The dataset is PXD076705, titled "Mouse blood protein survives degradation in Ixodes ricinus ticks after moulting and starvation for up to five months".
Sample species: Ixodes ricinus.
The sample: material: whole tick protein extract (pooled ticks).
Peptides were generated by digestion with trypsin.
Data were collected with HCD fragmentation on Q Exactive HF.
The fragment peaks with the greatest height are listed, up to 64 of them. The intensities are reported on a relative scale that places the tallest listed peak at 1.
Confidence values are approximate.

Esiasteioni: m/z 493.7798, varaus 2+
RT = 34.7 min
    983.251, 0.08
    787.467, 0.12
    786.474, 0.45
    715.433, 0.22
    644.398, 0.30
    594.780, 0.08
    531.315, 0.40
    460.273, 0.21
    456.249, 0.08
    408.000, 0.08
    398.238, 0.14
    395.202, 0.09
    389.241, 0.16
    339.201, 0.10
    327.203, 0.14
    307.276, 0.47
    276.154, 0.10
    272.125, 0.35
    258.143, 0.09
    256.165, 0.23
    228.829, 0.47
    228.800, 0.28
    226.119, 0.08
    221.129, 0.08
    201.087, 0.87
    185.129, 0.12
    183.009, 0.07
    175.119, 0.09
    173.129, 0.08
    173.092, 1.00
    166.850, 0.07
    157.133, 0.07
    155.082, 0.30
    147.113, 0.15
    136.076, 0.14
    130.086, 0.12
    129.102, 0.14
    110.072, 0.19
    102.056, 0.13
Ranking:
- AEAAIAALEK - toss-up
- AEAAIAAIEK - toss-up
Neutral mass: 985.545 Da
Ion assignments (best match): Imm-E at 102.056; y1-H2O at 129.102; y1-NH3 at 130.086; y1 at 147.113; internal AI-CO at 157.133; a2 at 173.092; internal AI at 185.129; b2 at 201.087; internal AAI at 256.165; y2-H2O at 258.143; b3 at 272.125; y2 at 276.154; internal AAIA at 327.203; y3 at 389.241; b5 at 456.249; y4 at 460.273; y5 at 531.315; y6 at 644.398; y7 at 715.433; y8 at 786.474